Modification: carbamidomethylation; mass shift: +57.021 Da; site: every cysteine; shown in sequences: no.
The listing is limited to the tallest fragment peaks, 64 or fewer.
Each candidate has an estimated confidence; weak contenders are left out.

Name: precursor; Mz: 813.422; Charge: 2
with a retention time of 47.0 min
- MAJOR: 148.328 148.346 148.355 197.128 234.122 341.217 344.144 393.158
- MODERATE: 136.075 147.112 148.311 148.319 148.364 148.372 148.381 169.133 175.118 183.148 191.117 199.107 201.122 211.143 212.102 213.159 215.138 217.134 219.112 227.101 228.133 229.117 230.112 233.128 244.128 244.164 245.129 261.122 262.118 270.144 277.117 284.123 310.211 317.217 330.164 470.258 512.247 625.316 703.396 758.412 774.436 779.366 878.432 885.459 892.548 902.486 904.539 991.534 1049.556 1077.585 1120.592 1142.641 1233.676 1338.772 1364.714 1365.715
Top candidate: NFMLAFQAAESVGIK [0.99]
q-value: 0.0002
From protein: Cytospin-A (SPECC1L, Q69YQ0)
Protein positions: 1071-1085
Measured neutral mass: 1624.829 Da
Stretches of unproven order: N1-F2, A9-V12, G13-I14
Assigned peaks: 147.112 = y1; 234.122 = a2; 244.128 = internal SVG; 262.118 = b2; 317.217 = y3; 393.158 = b3; 703.396 = y7; 774.436 = y8; 885.459 = y9-NH3; 902.486 = y9; 1049.556 = y10; 1120.592 = y11; 1233.676 = y12; 1364.714 = y13; 1365.715 = y13 13C

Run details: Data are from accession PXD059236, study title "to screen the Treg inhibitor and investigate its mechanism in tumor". This sample is of Homo sapiens origin. Sample conditions: strain: HEK293T expressing RUNX1-Clu-Myc; genotype: overexpression of RUNX1-Clu-Myc; treatment: MG132 then Lanatoside C; dose: MG132 5 µM; time: MG132 1 h, then Lanatoside C 6 h. The peptides result from digestion with trypsin. Run on Orbitrap Fusion Lumos, fragmented with HCD.